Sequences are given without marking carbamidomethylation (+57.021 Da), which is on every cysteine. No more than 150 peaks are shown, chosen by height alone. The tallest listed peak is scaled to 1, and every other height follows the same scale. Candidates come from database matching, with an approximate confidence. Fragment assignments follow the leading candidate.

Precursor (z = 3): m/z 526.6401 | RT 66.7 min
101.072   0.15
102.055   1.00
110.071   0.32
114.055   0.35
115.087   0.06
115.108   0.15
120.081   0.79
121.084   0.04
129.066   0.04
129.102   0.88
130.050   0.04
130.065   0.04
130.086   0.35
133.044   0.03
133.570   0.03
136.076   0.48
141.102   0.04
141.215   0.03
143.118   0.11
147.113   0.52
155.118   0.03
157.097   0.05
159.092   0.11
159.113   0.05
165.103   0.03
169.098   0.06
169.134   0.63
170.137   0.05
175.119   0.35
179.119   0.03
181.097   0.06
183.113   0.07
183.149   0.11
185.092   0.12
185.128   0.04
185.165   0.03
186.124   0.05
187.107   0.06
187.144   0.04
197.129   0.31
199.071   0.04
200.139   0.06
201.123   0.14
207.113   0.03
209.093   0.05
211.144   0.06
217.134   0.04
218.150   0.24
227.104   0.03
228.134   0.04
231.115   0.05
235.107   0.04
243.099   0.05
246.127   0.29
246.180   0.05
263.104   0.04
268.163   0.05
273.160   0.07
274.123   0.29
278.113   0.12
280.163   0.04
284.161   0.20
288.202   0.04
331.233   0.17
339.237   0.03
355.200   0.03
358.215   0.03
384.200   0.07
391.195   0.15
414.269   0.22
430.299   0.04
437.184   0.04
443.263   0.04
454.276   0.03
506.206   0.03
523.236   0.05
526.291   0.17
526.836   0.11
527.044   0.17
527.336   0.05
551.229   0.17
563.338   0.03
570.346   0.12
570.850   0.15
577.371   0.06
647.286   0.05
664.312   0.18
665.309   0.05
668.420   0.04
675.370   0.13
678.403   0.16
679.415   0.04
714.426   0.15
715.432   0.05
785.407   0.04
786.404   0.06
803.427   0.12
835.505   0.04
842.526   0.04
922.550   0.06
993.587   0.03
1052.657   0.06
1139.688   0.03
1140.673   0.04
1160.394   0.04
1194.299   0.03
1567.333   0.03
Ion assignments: y1 +K = 147.113, y2 +A = 218.150, y3 +L = 331.233, y4 +V = 430.299, y5 +F = 577.371, y6 +H = 714.426, y7 +K = 842.526, y9 +PL = 1052.657, y10 +S = 1139.688, y10++ = 570.346, y12++ +PV = 668.420, b1 +[Acetyl]-A = 114.055, b2 +E = 243.099, y1-H2O = 129.102, y1-NH3 = 130.086, y2-H2O = 200.139, y2-NH3 = 201.123, PVS internal = 284.161, PLK internal = 339.237, HFV internal = 384.200, imm(E) = 102.055, imm(H) = 110.071, imm(F) = 120.081, imm(F) M+1 = 121.084, y10++ M+1 = 570.850, y6 M+1 = 715.432
Likeliest peptide: [Acetyl]-AEPVSPLKHFVLAK
Match confidence: 99%
Molecular formula: C75H120N18O19
Theoretical neutral mass: 1576.8977 Da
Share of listed intensity explained: 45%
Backbone bonds with an ion: 11 of 13
Measured neutral mass: 1576.898 Da
Residues whose order the peaks leave open: P3-V4, P6-L7
Probable second peptide in the scan: CIYNLLQSSSPAVK (3+, m/z 527.28): y2 = 246.180, b2 = 274.123, y4 = 414.269, b3 = 437.184, b4 = 551.229, b5 = 664.312, y7 = 675.370, y8 = 803.427

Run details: Species: Homo sapiens. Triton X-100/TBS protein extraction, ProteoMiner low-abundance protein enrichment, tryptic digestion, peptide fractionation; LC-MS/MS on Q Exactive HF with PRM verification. Sample details: material: colon tissue; method: LC-MS/MS, Q Exactive HF. The proteins underwent trypsin digestion. The peptide ions were fragmented by HCD.